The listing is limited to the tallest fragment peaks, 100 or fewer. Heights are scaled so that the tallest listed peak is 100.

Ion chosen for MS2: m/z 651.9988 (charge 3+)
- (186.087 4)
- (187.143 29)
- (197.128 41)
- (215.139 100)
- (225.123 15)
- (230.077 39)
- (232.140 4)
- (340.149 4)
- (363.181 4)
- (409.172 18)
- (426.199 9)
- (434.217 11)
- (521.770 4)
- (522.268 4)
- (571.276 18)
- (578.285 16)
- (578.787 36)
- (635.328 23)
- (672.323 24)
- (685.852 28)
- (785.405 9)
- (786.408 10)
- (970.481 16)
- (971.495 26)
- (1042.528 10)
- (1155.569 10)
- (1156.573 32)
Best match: EIDNLTINAGQLTHAMGR - moderate, 80% or EIDNLTLNAGQLTHAMGR - very weak, 10%
Leucine and isoleucine cannot be told apart here.
Measured neutral mass: 1952.975 Da
Marked peaks (top candidate): y2 at 232.14, y3 at 363.18, y4 at 434.22, y5 at 571.28, y6 at 672.32, y7 at 785.41, y9 at 970.48, y11 at 1155.57, y11++ at 578.29, b2-H2O at 225.12, b3-H2O at 340.15, a2 at 215.14, internal NA at 186.09, internal DN at 230.08

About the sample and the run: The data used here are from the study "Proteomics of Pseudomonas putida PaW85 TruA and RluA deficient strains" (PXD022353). This sample is of Pseudomonas putida KT2440 origin. Conditions of this sample: strain: PaW85 (KT2440 isogenic); material: whole cells; genotype: wild type; medium: M9 glucose + casamino acids; time: mid-log phase. The enzyme used for digestion was trypsin. Analysis was carried out on LTQ Orbitrap XL.